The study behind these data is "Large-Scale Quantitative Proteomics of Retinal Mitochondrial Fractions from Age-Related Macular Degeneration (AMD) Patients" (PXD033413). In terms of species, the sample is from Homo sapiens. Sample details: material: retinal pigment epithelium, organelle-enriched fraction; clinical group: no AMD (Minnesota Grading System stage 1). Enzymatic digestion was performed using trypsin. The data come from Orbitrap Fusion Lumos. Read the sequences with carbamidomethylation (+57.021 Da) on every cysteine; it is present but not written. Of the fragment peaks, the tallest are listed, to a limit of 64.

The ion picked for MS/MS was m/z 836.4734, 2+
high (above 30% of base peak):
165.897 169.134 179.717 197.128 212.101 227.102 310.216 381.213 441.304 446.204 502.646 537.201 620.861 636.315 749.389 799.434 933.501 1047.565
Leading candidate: ANHAELILANPSPVLI (good)
Theoretical neutral mass: 1670.9356 Da; Error: -2.0 ppm; Species: Homo sapiens; Cleavage: one end was not made by the enzyme; Order not shown by the fragments: A1-L6, L8-A9, P11-S12, P13-I16
Fragment assignments: 749.39 b7; 1047.57 b10; 636.32 b6; 933.50 b9; 381.21 internal PSPV; 441.30 y4